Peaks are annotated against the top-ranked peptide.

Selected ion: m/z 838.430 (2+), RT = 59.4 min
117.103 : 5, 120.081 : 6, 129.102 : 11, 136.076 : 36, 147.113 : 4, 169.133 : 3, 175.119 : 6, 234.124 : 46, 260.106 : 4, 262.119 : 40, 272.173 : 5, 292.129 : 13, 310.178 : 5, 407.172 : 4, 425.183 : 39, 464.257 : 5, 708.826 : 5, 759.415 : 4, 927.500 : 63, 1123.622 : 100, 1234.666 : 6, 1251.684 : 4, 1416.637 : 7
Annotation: y1 +R = 175.119, y7 = 759.415, y9 +PA = 927.500, y9(2+) = 464.257, y11 +PV = 1123.622, y12 +Q = 1251.684, b2 +NF = 262.119, b3 +Y = 425.183, y12-NH3 = 1234.666, b3-H2O = 407.172, a2 = 234.124, internal YQ = 292.129, F immonium = 120.081, Y immonium = 136.076
Peptide call: NFYQPVPANGNISVR
P(correct): 0.90
Modifications: none; Elemental formula: C75H114N22O22; Share of listed intensity explained: 89%; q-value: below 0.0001; Protein: Cupin 2, conserved barrel domain protein (Pden_1043, A1B0W0); Taxon: Paracoccus denitrificans; Precursor neutral mass: 1674.845 Da; Order not shown by the fragments: N1-F2, P5-V6, P7-A8, N9-V14

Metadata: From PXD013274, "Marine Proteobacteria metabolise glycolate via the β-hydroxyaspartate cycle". Derived from Paracoccus denitrificans PD1222. Conditions of this sample: strain: PD1222; material: cells; time: mid-exponential phase; extract: SDS lysate, tryptic peptides (SP3). Protein cleavage by trypsin. The instrument was Q Exactive.